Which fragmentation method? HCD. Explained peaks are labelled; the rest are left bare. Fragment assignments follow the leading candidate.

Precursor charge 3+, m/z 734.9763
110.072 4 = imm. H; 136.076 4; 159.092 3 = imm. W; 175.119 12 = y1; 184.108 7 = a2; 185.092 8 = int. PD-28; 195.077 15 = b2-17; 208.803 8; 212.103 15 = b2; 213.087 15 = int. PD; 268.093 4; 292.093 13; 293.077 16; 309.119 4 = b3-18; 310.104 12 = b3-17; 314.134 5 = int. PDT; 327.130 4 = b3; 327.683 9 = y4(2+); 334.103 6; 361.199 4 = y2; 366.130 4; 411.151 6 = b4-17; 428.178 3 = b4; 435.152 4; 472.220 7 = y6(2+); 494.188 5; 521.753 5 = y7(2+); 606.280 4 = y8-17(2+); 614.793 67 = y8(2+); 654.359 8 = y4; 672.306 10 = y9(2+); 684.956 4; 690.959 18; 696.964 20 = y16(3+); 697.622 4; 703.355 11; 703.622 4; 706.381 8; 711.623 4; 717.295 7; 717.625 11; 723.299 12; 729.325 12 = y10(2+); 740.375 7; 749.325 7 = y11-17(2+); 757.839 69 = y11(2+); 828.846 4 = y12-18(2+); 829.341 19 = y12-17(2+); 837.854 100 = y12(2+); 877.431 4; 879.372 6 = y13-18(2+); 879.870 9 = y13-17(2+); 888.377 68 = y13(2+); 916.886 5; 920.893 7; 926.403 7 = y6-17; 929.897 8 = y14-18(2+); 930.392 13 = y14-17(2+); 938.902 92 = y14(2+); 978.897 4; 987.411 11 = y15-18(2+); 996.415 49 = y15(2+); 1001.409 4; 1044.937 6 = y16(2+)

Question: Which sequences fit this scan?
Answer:
1. NPDTTC(+57.02)GNDWVC(+57.02)EHRWR	confident